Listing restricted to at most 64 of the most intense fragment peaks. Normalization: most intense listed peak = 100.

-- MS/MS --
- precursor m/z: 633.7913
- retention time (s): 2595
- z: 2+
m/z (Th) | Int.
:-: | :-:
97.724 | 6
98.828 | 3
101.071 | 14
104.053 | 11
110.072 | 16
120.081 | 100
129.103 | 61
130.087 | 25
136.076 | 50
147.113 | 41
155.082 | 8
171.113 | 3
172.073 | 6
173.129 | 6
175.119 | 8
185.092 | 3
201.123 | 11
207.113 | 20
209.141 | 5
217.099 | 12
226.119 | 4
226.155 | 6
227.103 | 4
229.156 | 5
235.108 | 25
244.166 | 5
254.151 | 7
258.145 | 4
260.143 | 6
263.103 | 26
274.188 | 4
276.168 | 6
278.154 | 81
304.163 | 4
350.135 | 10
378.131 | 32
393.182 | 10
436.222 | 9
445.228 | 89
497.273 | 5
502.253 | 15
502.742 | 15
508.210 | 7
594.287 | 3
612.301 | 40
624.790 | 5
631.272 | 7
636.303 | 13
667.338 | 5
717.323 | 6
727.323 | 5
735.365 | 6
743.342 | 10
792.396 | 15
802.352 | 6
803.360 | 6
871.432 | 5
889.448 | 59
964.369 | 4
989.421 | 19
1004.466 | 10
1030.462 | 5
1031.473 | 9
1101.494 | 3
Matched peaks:
147.113 y(1) +K
278.154 y(2) +M
393.182 y(3) +D
508.210 y(4) +D
636.303 y(5) +K
792.396 y(7) +GV
889.448 y(8) +P
445.228 y(8)^2+
1004.466 y(9) +D
502.742 y(9)^2+
263.103 b(2) +FD
378.131 b(3) +D
631.272 b(6) +PGV
989.421 b(9) +KDD
129.103 y(1)-H2O
130.087 y(1)-NH3
260.143 y(2)-H2O
871.432 y(8)-H2O
436.222 y(8)-H2O^2+
1101.494 y(10)-H2O
235.108 a(2)
350.135 a(3)
624.790 precursor-H2O^2+
155.082 int. PG
254.151 int. PGV
497.273 int. PGVKD
612.301 int. PGVKDD
104.053 imm. M
120.081 imm. F
Peptide call: FDDPGVKDDMK
Chance of being right: 0.99
Could also be: nothing close
Modifications: none
Theoretical neutral mass: 1265.5598 Da
Share of listed intensity explained: 72%
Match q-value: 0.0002
Residues whose order the peaks leave open: F1-D2, G5-V6

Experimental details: Material from Nematostella vectensis was analysed. The sample: material: whole polyps (3 females pooled); strain: North Carolina population; treatment: control (20 °C, normal conditions). enzyme=trypsin. Which instrument and fragmentation? Q Exactive and HCD.